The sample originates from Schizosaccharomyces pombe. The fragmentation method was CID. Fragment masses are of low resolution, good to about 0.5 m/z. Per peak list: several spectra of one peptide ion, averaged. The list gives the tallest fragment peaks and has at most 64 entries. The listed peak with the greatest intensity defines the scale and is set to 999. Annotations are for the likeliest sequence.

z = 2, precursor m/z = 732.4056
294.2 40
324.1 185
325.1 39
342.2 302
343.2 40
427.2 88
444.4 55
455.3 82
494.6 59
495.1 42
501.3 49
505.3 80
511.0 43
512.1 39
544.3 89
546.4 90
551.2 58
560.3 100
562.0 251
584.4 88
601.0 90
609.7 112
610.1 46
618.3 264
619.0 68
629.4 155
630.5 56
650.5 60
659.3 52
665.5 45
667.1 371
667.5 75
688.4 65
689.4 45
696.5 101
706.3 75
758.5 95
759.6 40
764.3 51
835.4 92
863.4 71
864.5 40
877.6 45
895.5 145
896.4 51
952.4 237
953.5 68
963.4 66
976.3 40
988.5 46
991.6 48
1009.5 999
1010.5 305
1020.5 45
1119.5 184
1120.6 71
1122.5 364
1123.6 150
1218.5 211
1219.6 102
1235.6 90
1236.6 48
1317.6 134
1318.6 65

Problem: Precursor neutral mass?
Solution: 1462.797 Da, where the mass equals 2 times (m/z − 1.00728).

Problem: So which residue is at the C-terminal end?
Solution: Lysine, i.e. K.

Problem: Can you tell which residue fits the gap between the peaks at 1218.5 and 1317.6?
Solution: Gap 99.1: valine (V), residue mass 99.1.

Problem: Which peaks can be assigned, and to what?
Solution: b3-H2O at 324.1 | b3 at 342.2 | a4 or y4-NH3 at 427.2 | y4 at 444.4 | b4 at 455.3 | y5 at 501.3 | y11^2 at 505.3 | b6-H2O at 551.2 | b12^2 at 560.3 | y12^2 at 562.0 | y13^2 at 618.3 | y7 at 629.4 | y7 13C at 630.5 | y14^2 at 667.1 | b7-H2O at 688.4 | b7 at 706.3 | y8 at 758.5 | y8 13C at 759.6 | b8 at 835.4 | y9 at 895.5 | y9 13C at 896.4 | y10 at 952.4 | y10 13C at 953.5 | b10 at 963.4 | y11-H2O at 991.6 | y11 at 1009.5 | y11 13C at 1010.5 | b11 at 1020.5 | b12 at 1119.5 | b12 13C at 1120.6 | y12 at 1122.5 | y12 13C at 1123.6 | b13 at 1218.5 | b13 13C at 1219.6 | y13 at 1235.6 | y13 13C at 1236.6 | b14 at 1317.6 | b14 13C at 1318.6

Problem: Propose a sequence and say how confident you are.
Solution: MPLIGGHEGAGVVVK
Reliability: high